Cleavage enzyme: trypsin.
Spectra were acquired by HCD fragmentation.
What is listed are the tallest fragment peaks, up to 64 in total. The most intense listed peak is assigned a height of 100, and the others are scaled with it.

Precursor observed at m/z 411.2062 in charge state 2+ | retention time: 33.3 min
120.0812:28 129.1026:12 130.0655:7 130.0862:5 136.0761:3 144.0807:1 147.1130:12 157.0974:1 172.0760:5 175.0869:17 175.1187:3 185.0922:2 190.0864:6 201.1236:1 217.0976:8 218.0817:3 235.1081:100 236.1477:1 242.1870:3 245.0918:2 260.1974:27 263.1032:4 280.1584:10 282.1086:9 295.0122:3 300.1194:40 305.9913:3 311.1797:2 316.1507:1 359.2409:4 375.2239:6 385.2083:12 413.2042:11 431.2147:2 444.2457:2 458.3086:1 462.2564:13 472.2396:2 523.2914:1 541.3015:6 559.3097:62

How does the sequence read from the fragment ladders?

Precursor m/z 411.2062 at 2+ works out to 820.398 Da neutral mass.

y series, read from the C-terminus, beginning at water plus a proton (19.018):
y1 147.1130: +128.0952 = K
y2 260.1974: +113.0844 = L/I
y3 375.2239: +115.0265 = D
y4 462.2564: +87.0325 = S
y5 559.3097: +97.0533 = P
Interval from the last y ion to the full peptide (MH+): 262.10 = perhaps D + F, or M + M (order unknown)

Result: [262.10 Da]PSDLK, incomplete where a mass is shown. L = Leu or Ile.

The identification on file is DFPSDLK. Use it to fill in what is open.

DF weighs 262.095, for the gap of 262.10.
Its calculated mass is 820.397 Da, and the precursor gives 820.398.

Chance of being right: 0.99
Fragment assignments: [(120.08, "imm. F"), (129.10, "y1-H2O"), (130.09, "y1-NH3"), (147.11, "y1"), (157.10, "int(PS-CO)"), (185.09, "int(PS)"), (235.11, "a2"), (242.19, "y2-H2O"), (245.09, "b2-H2O"), (260.20, "y2"), (263.10, "b2"), (280.16, "y5 2+"), (282.11, "int(PSD-H2O)"), (300.12, "int(PSD)"), (316.15, "int(SDL)"), (375.22, "y3"), (413.20, "int(PSDL)"), (444.25, "y4-H2O"), (462.26, "y4"), (541.30, "y5-H2O"), (559.31, "y5")]